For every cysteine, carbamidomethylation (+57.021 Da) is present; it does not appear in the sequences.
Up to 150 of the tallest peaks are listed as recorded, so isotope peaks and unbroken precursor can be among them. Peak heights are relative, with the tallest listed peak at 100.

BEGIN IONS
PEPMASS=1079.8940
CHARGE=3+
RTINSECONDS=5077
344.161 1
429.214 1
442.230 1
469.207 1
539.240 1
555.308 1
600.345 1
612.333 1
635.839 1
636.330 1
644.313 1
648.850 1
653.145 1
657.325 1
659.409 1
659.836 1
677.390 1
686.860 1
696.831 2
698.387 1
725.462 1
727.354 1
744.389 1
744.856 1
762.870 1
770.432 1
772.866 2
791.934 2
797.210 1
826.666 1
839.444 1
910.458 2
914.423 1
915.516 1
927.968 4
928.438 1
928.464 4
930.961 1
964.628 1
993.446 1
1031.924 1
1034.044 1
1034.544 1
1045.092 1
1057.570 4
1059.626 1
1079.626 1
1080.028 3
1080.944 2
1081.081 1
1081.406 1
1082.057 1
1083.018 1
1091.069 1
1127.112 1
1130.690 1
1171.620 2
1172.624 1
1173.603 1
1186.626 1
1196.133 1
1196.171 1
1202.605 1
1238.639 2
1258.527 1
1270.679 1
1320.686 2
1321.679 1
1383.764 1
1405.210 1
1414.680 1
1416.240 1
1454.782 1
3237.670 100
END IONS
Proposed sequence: TLVDGIYSHQEVAEIQALVNPCTPLVDKK (prob. 60%)
Matched peaks:
* 3237.670 = precursor
* 1057.570 = y(9)
* 927.968 = b(17)(2+)
* 928.464 = b(17)(2+)+i
* 1171.620 = y(10)
* 791.934 = y(14)(2+)
* 1238.639 = y(22)(2+)
* 635.839 = y(11)(2+)
* 1383.764 = y(12)
* 744.389 = b(7)-H2O
* 1034.044 = b(19)(2+)
* 1270.679 = y(11)
* 1034.544 = b(19)(2+)+i
* 1405.210 = y(25)(2+)
* 1454.782 = y(13)
* 1172.624 = y(10)+i
* 1186.626 = y(21)-NH3(2+)
* 1416.240 = b(26)-NH3(2+)
* 1091.069 = b(20)(2+)
* 762.870 = b(14)-H2O(2+)
* 1082.057 = b(20)-H2O(2+)

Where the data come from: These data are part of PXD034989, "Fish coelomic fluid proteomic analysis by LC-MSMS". Digestion protease: trypsin. Analysis was carried out on timsTOF Pro.